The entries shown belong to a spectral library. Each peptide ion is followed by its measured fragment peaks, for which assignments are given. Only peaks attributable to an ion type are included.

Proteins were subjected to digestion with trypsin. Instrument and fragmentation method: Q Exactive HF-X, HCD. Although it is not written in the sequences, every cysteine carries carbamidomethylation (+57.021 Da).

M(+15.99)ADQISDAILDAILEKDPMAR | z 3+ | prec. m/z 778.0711
155.084 7 b2-CH4SO+
175.122 13 y1+
191.088 49 a2+
219.083 52 b2+
244.097 13 int(DQ)
270.111 8 b3-CH4SO+
274.108 14 int(SDA)
300.161 8 int(DAI)
316.101 11 b3-H2O+
334.111 22 b3+
359.194 7 y6++
387.194 15 int(ISDA)
398.173 9 b4-CH4SO+
462.172 34 b4+
474.256 100 y4+
572.318 7 y10++
575.259 15 b5+
589.285 12 y5+
717.376 13 y6+
742.919 8 y13++
756.729 10 precursor-CH4SO+++
757.061 22 precursor-CH4SO+++ isotope
772.384 11 precursor-NH3+++
835.957 15 y15++
846.426 22 y7+
879.471 68 y16++
936.009 27 y17++
959.511 26 y8+
991.520 8 y18-NH3++
1000.038 12 y18++
1057.560 19 y19++
1072.602 11 y9+
1143.645 11 y10+
1258.666 15 y11+
1371.745 14 y12+
How sure: confident

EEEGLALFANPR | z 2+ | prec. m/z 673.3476
102.057 17 a1+
120.083 11 F immonium
175.121 6 y1+
187.074 20 int(EG)
231.101 23 a2+
233.168 7 int(LF-CO)
241.085 46 b2-H2O+
242.154 11 int(GLA)
255.149 9 y2-NH3+
259.096 23 b2+
261.163 7 int(LF)
272.176 24 y2+
300.160 6 int(EGL)
370.130 9 b3-H2O+
371.198 5 int(EGLA)
386.220 15 y3+
427.152 36 b4-H2O+
457.258 32 y4+
540.237 19 b5-H2O+
604.329 74 y5+
717.415 70 y6+
788.453 100 y7+
901.545 12 y8+
958.560 28 y9+
1087.605 19 y10+
How sure: probable